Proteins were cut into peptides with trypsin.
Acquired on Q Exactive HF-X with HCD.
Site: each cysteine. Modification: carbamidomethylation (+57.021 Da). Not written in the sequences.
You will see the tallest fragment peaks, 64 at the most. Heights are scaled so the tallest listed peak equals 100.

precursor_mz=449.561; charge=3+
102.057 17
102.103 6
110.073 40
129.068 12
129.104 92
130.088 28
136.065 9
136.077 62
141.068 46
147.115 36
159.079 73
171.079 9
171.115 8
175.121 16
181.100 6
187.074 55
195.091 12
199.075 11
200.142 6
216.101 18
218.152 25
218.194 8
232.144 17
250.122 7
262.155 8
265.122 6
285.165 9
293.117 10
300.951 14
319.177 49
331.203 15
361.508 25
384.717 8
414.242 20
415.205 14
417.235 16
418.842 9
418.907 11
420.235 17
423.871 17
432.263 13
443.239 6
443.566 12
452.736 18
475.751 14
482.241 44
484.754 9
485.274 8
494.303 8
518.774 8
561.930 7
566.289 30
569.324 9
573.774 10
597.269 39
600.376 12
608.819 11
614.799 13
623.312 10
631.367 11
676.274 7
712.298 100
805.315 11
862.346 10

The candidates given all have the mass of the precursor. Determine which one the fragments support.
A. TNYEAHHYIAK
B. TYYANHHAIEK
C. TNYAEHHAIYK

The peptide is TNYEAHHYIAK (A).

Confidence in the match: firm
Fragment ions: 102.057 (immonium E); 110.073 (immonium H); 129.104 (y1-18); 130.088 (y1-17); 136.077 (immonium Y); 147.115 (y1); 199.075 (b2-17); 200.142 (y2-18); 216.101 (b2); 218.152 (y2); 384.717 (y6(2+)); 420.235 (y7(2+)); 475.751 (y8-18(2+)); 484.754 (y8(2+)); 494.303 (y4); 566.289 (y9(2+)); 614.799 (y10-17(2+)); 623.312 (y10(2+)); 631.367 (y5)